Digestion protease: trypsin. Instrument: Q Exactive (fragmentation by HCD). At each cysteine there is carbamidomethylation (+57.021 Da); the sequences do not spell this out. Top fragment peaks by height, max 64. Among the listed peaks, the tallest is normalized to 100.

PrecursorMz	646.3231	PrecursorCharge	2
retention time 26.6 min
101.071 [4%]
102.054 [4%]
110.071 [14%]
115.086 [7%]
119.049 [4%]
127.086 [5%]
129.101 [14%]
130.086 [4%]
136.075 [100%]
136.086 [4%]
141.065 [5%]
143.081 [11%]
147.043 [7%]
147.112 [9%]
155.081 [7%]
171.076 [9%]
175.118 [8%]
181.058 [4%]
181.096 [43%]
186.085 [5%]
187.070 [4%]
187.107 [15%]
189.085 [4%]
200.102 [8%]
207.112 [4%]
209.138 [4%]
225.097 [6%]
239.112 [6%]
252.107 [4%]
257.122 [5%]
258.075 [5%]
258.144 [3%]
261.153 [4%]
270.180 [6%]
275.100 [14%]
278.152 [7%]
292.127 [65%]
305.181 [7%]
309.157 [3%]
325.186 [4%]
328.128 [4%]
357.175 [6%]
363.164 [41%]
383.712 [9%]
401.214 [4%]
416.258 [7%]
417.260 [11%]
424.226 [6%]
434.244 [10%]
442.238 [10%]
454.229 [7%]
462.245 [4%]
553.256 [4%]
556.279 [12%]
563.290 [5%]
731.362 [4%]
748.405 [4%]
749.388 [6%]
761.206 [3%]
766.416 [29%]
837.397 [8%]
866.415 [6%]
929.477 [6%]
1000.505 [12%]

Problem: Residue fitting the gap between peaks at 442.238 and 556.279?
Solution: Taking the difference yields 114.041, in agreement with asparagine (N), residue mass 114.043.

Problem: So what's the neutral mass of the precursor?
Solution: Evaluating 2 × (m/z − 1.00728) gives 1290.632 Da.

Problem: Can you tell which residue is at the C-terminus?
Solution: Lysine, K.

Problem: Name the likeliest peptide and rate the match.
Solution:
1. YQAYPINHTGK (0.99)

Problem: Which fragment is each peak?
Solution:
immonium Y: 136.075
b2: 292.127
b3: 363.164
y7: 766.416
y2-NH3: 187.107
y1-H2O: 129.101
immonium H: 110.071
b2-NH3: 275.100
y5: 556.279
y4: 442.238
y1: 147.112
y7 2+: 383.712
QA internal: 200.102
y3: 305.181
HT internal: 239.112
y4-H2O: 424.226
y8: 929.477
y7-NH3: 749.388
PINHT internal: 563.290
PINH internal: 462.245
NH internal: 252.107
immonium Q: 101.071
y7-H2O: 748.405
y1-NH3: 130.086
PIN internal: 325.186

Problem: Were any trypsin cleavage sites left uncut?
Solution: Count: 0.

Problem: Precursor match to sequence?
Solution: Theory gives m/z 646.3251; the error is then -3.1 ppm.

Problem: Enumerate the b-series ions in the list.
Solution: b2 and b3.